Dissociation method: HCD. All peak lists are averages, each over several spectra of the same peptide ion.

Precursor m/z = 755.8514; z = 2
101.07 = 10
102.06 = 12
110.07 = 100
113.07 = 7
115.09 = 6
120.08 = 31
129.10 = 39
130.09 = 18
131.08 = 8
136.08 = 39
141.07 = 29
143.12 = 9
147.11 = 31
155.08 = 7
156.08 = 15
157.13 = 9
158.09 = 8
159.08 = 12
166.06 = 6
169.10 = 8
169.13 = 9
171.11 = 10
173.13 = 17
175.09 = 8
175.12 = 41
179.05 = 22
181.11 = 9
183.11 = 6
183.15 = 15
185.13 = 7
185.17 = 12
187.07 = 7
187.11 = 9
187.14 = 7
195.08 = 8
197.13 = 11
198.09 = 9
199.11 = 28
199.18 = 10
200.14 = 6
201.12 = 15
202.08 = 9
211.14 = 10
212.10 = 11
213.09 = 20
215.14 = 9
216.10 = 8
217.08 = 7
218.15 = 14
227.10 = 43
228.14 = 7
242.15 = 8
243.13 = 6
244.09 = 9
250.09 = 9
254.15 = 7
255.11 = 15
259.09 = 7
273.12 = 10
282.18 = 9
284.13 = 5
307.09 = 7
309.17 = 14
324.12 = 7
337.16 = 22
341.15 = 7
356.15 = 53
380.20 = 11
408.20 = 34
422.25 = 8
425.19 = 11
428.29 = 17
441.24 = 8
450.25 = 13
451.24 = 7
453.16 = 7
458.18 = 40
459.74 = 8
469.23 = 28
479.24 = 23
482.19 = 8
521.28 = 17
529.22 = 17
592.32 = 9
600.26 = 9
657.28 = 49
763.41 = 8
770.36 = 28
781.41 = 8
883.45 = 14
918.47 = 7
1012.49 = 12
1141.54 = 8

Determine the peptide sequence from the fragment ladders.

At charge 2+, a precursor m/z of 755.8514 gives a neutral mass of 1509.688 Da.

y series (read from the C-terminus; start 19.018, water plus a proton):
y 179.05: +160.03 = possibly C + G (order not shown)
y 250.09: +71.04 = A
y 458.18: +208.09 = possibly A + H (order not shown)
y 529.22: +71.04 = A
y 600.26: +71.04 = A
y 657.28: +57.02 = G
y 770.36: +113.08 = L/I
y 883.45: +113.09 = L/I
y 1012.49: +129.04 = E
y 1141.54: +129.05 = E
From the last y ion to the intact peptide (MH+): 369.16 = unidentified residues

Take a proton (1.007) as the start and read the b series from the N-terminus:
b2 159.08: +158.07 = possibly A + S, or G + T (order not shown)
b3 273.12: +114.04 = N

Across the two ladders, b 273.12 to the complement of y 1141.54: 97.04 = P

Sequence with mass gaps: [gap 158.07]NPEELLGAA[gap 208.09]A[gap 160.03]. Any L could be I.

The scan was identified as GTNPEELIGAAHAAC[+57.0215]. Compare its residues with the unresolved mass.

- GT: calculated 158.069, observed 158.07
- HA: calculated 208.096, observed 208.09
- C[+57.0215]: calculated 160.031, observed 160.03
Total: 1509.688 Da calculated, 1509.688 Da from the precursor.

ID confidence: 99%
Labelled peaks:
| m/z | ion |
|---|---|
| 110.07 | immonium H |
| 356.15 | int(PEE) |
| 657.28 | y7 |
| 458.18 | y4 |
| 141.07 | b2-H2O |
| 770.36 | y8 |
| 469.23 | int(PEEL) |
| 179.05 | y1 |
| 337.16 | int(GAAH) |
| 529.22 | y5 |
| 255.11 | b3-H2O |
| 883.45 | y9 |
| 159.08 | b2 |
| 102.06 | immonium E |
| 1012.49 | y10 |
| 273.12 | b3 |
| 250.09 | y2 |
| 600.26 | y6 |
| 482.19 | b5-NH3 |
| 242.15 | int(IGA) |
| 1141.54 | y11 |
| 131.08 | a2 |
| 341.15 | int(NPE) |